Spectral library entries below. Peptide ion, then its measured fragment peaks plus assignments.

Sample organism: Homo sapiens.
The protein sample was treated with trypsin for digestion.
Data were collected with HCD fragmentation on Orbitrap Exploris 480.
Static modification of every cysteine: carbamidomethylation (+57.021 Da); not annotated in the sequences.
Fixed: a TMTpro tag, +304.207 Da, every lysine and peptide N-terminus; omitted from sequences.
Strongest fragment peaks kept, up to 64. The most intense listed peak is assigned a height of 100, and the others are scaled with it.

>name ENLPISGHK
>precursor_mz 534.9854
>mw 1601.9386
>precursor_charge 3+
[110.071,62] imm. H
[115.086,10]
[116.070,11]
[120.080,22]
[136.075,23]
[141.102,7]
[155.070,7]
[155.081,12]
[158.092,10]
[167.081,7]
[171.076,9]
[175.118,49]
[183.149,8]
[185.092,10]
[213.086,6]
[230.170,40]
[232.176,6]
[233.180,17]
[249.090,24]
[259.074,10]
[277.085,25]
[288.064,11]
[294.692,10] y2^2+
[298.175,8] PIS internal
[304.212,7]
[305.214,51] cleaved tag
[321.208,9]
[322.223,6]
[323.224,61]
[326.170,9]
[329.193,9]
[362.235,10]
[366.719,7] y4^2+
[376.251,12]
[388.287,19]
[390.168,17]
[418.297,10]
[434.255,20] b1
[438.198,6]
[440.282,10]
[451.319,100] y1
[475.320,6]
[505.196,7]
[520.301,7] a2
[532.341,7]
[539.315,6]
[548.299,46] b2
[564.401,30]
[588.378,9] y2
[618.352,6]
[619.373,7]
[633.388,17] a3
[645.398,9] y3
[661.381,55] b3
[679.429,49]
[683.383,20]
[724.416,8]
[724.915,14]
[732.430,23] y4
[792.510,18]
[909.546,11]
[912.553,6]
[914.561,6]
[942.569,13] y6
//
Estimated probability: 99%

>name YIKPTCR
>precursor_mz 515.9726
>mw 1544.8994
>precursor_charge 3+
[112.087,6] imm. R-NH3
[158.092,7] y1-NH3
[175.118,38] y1
[230.170,22]
[232.176,6]
[233.180,10]
[305.214,22] cleaved tag
[318.122,10] y2-NH3
[388.286,12]
[440.281,8] a1
[461.303,7]
[468.277,23] b1
[473.216,6]
[493.336,6]
[507.334,34] b3^2+
[533.249,35] y4
[539.820,6] y6^2+
[581.360,14] b2
[598.388,6]
[621.351,7]
[658.874,9]
[663.943,7]
[684.374,8]
[686.379,5]
[687.383,7]
[692.887,53]
[693.387,84]
[695.436,6]
[695.895,83]
[695.935,6]
[707.385,5]
[710.397,5]
[852.525,7]
[853.524,8]
[856.534,5]
[858.544,10]
[965.552,10] y5
[1078.635,9] y6
[1152.591,5]
[1153.592,6]
[1161.623,9]
[1206.602,9]
[1208.604,11]
[1213.622,5]
[1214.621,6]
[1217.638,5]
[1218.642,13]
[1223.631,62]
[1225.629,73]
[1227.633,38]
[1229.651,32]
[1231.650,47]
[1233.657,35]
[1235.668,100]
[1251.629,9]
[1252.630,10]
[1253.623,10]
[1254.630,16]
[1256.630,8]
[1257.642,9]
[1259.646,15]
[1261.651,7]
[1263.661,14]
[1264.669,15]
//
Estimated probability: 95%

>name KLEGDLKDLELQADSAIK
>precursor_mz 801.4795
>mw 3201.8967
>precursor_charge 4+
[110.071,15]
[120.080,32]
[136.075,18]
[138.055,8]
[159.091,11]
[175.119,11]
[230.170,40]
[232.176,6]
[233.180,13]
[305.214,29] cleaved tag
[323.224,43]
[369.261,7] b1^2+
[376.250,5]
[388.287,12]
[404.283,6]
[418.298,9]
[440.283,7]
[450.315,5]
[451.319,100] y1
[490.324,12] b3^2+
[527.841,7]
[548.369,7]
[564.403,46] y2
[576.348,37] b5^2+
[604.705,19] b8^3+
[626.346,8]
[635.440,19] y3
[642.403,6] b9^3+
[685.414,31] b10^3+
[722.472,32] y4
[723.109,17] b11^3+
[728.783,5]
[756.465,9]
[765.795,28] b12^3+
[780.101,7]
[789.474,8] b13^3+
[797.227,7] p-NH3^4+
[797.481,5] p-NH3^4+ M+1
[827.816,24] b14^3+
[837.498,30] y5
[850.822,9]
[856.825,9] b15^3+
[880.498,5] b16^3+
[906.555,10] b8^2+
[908.536,31] y6
[947.551,6]
[949.054,6]
[949.559,8]
[979.636,5] b3
[990.557,5]
[995.567,8]
[1006.591,6]
[1010.263,5]
[1010.583,5]
[1014.591,5]
[1014.930,13]
[1026.615,15] y13^2+
[1036.590,12] y7
[1070.130,5]
[1149.676,7] y8
[1151.692,14] b5
[1391.791,5] y10
[1444.810,5]
[1445.332,6]
//
Estimated probability: 99%

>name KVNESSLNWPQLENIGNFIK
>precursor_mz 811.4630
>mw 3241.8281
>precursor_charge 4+
[110.071,8]
[115.086,8]
[120.081,42] imm. F
[136.075,16]
[138.055,4]
[159.091,32] imm. W
[169.133,4]
[175.118,10]
[183.149,4]
[197.128,4]
[198.123,6] PQ-CO internal
[200.139,5] LN-CO internal
[226.118,22] PQ internal
[227.102,5]
[228.134,5] LN internal
[230.170,19]
[233.180,7]
[243.133,4] LE internal
[244.092,5] NE internal
[277.223,6]
[305.214,20] cleaved tag
[323.224,38]
[339.202,9] PQL internal
[339.219,4]
[340.185,4]
[357.176,4] LEN internal
[376.250,4]
[388.288,9]
[418.297,6]
[450.316,4]
[451.319,69] y1
[468.243,6] PQLE internal
[508.340,4]
[548.369,4]
[562.350,5]
[563.400,4]
[564.403,34] y2
[582.287,4] PQLEN internal
[583.854,6] b5^2+
[587.892,6]
[613.371,4]
[618.367,4] b6-H2O^2+
[627.370,14] b6^2+
[669.914,4]
[683.409,4]
[683.911,23] b7^2+
[695.370,4] PQLENI internal
[711.470,12] y3
[726.936,5]
[740.430,13] y10^2+
[740.933,100] b8^2+
[769.441,4]
[819.975,20]
[825.456,5] b9-NH3^2+
[825.515,6] y4
[833.471,10]
[833.972,41] b9^2+
[882.536,27] y5
[946.528,13] b11^2+
[979.572,4]
[1003.069,4] b12^2+
[1174.776,4]
[1480.861,4] b8
[1666.938,4] b9
//
Estimated probability: 99%

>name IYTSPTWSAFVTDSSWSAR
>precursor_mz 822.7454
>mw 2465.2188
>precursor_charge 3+
[110.071,7]
[120.080,75] imm. F
[136.075,14] imm. Y
[159.091,100] imm. W
[171.112,7] PT-CO internal
[175.119,20] y1
[181.097,8] PT-H2O internal
[199.107,9] PT internal
[201.123,5] VT internal
[219.112,5] AF internal
[219.149,6]
[230.170,10]
[233.180,5]
[246.155,4] y2
[305.214,16] cleaved tag
[323.224,18]
[327.145,5]
[333.188,10] y3
[337.149,7]
[367.175,4]
[367.213,5]
[376.218,7]
[388.288,5]
[390.303,8] a1
[418.297,31] b1
[440.282,5]
[451.319,17]
[454.208,5]
[475.269,5]
[484.272,8]
[519.267,6] y4
[544.285,5]
[554.307,6]
[568.307,14]
[581.361,13] b2
[606.298,9] y5
[610.860,9]
[611.824,4]
[638.337,10]
[664.398,8] b3-H2O
[682.408,26] b3
[684.394,8]
[693.330,47] y6
[719.913,8]
[723.435,5]
[741.443,6] a4
[748.424,4]
[751.428,27] b4-H2O
[768.438,6]
[769.440,71] b4
[808.355,27] y7
[834.448,5]
[891.395,5] y8-H2O
[909.404,71] y8
[949.529,26] b6-H2O
[955.990,9]
[966.541,4]
[967.540,42] b6
[1008.472,50] y9
[1093.583,29]
[1153.619,4] b7
[1155.541,48] y10
[1226.579,22] y11
[1313.611,21] y12
//
Estimated probability: 99%

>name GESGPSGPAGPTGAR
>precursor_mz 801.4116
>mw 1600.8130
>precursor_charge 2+
[112.087,2] imm. R-NH3
[158.092,2] y1-NH3
[160.189,2]
[160.523,2]
[160.634,3]
[160.746,3]
[160.857,5]
[175.119,14] y1
[230.170,10]
[233.180,4]
[238.118,2]
[303.177,3] y3
[305.214,4] cleaved tag
[362.235,7] b1
[463.283,3] a2
[484.250,5] y11^2+
[491.278,11] b2
[501.278,5] y5
[541.272,6] y6-NH3
[550.315,2] a3
[558.298,6] y6
[578.309,8] b3
[635.330,11] b4
[709.362,5] y8-NH3
[726.388,8] y8
[766.382,5] y9-NH3
[779.401,4]
[783.408,10] y9
[791.421,3] a6
[792.407,11] p-H2O^2+
[819.414,9] b6
[858.427,3] b7-H2O
[870.442,2] y10
[876.436,13] b7
[950.465,3] y11-NH3
[967.494,13] y11
[1016.530,3] a9
[1024.515,15] y12
[1044.526,10] b9
[1101.548,10] b10
[1111.547,28] y13
[1240.591,6] y14
[1297.612,8]
[1354.635,4]
[1369.644,4]
[1372.656,16]
[1401.669,2]
[1403.674,3]
[1423.662,7]
[1426.676,5]
[1427.676,11]
[1429.679,12]
[1440.683,42]
[1441.683,49]
[1444.693,61]
[1445.695,72]
[1446.698,72]
[1447.700,100]
[1468.680,2]
[1469.677,3]
[1472.690,4]
[1473.691,5]
[1474.693,5]
[1475.696,6]
//
Estimated probability: 99%